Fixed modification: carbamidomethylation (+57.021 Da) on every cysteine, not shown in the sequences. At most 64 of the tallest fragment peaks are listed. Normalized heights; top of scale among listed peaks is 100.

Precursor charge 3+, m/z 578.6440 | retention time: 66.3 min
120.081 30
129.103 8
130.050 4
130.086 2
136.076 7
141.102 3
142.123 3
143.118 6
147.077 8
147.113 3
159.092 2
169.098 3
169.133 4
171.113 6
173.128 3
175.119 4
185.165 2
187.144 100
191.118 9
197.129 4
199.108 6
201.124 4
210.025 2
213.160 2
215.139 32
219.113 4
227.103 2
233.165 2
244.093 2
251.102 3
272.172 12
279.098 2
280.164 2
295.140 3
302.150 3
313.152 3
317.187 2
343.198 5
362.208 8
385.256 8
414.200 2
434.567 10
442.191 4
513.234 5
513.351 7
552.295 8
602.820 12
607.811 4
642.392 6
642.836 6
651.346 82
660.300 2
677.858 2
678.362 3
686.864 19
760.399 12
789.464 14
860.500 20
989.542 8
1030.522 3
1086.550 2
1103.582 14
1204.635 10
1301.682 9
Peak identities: a2 = 187.144, y11++ = 651.346, b2 = 215.139, F immonium = 120.081, y7 = 860.500, y12++ = 686.864, y6 = 789.464, y9 = 1103.582, y13++ = 760.399, y10++ = 602.820, y2 = 272.172, y10 = 1204.635, y11 = 1301.682, internal FA-CO = 191.118, y8 = 989.542, y9++ = 552.295, y3 = 385.256, b3 = 362.208, y4 = 513.351, internal PT = 199.108, y11-NH3++ = 642.836, internal PT-CO = 171.113, y5 = 642.392, internal PTNEA = 513.234, internal FA = 219.113, internal PTNE = 442.191, y1 = 175.119, b2-H2O = 197.129, internal PTN = 313.152, internal AP = 169.098, internal PTN-H2O = 295.140, internal AP-CO = 141.102, y9-NH3 = 1086.550, internal PTNEAF = 660.300, internal NE = 244.093, y12-H2O++ = 677.858
Top hit: TLFAPTNEAFEKLPR
How sure: 0.99
Modified residues: none; Monoisotopic mass: 1732.9148 Da; Mass error: -2.7 ppm; Explained intensity: 82%; Organism: Homo sapiens; Order not shown by the fragments: T1-L2

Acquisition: The sample under study is from Homo sapiens. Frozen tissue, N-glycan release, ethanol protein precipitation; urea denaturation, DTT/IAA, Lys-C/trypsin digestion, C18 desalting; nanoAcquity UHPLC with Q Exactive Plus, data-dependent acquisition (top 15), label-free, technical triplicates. Sample details: material: lung tissue; clinical group: lung adenocarcinoma tumor; method: nanoLC-MS/MS, Q Exactive Plus, data-dependent, label-free. Fragmented using HCD.